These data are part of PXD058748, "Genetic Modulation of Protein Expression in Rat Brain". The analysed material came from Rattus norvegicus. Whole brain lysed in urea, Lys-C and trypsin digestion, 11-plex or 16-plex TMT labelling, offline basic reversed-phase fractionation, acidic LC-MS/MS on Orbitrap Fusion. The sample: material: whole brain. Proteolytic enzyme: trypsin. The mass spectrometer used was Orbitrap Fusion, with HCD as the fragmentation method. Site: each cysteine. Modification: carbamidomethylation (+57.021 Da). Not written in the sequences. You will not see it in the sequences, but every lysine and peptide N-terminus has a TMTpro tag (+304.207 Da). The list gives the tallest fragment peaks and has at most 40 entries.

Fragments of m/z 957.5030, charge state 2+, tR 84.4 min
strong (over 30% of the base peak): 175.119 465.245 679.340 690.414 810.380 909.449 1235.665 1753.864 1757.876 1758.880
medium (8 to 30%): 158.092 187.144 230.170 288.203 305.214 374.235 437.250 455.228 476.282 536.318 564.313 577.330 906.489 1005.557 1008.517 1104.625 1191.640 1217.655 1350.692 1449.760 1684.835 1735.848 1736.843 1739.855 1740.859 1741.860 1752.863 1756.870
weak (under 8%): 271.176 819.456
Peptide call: CVDMVVSELTSTIR
P(correct): 99%
Molecular formula: C74[13C]7H141N19[15N]2O27S2; Mass error: -0.4 ppm; Explained intensity: 67%; Bonds covered: 12 of 13; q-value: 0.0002; Source protein: Dynamin-1 (Dnm1, P21575); Protein positions: 427-440; Observed mass: 1912.991 Da; Residues the ladder does not order: S11-T12
Matched peaks: 158.092 is y1-NH3, 175.119 is y1, 271.176 is y2-NH3, 288.203 is y2, 305.214 is whole tag, 437.250 is a1, 465.245 is b1, 476.282 is y4, 536.318 is a2, 564.313 is b2, 577.330 is y5, 679.340 is b3, 690.414 is y6, 810.380 is b4, 819.456 is y7, 906.489 is y8, 909.449 is b5, 1005.557 is y9, 1008.517 is b6, 1104.625 is y10, 1217.655 is y11-H2O, 1235.665 is y11, 1350.692 is y12, 1449.760 is y13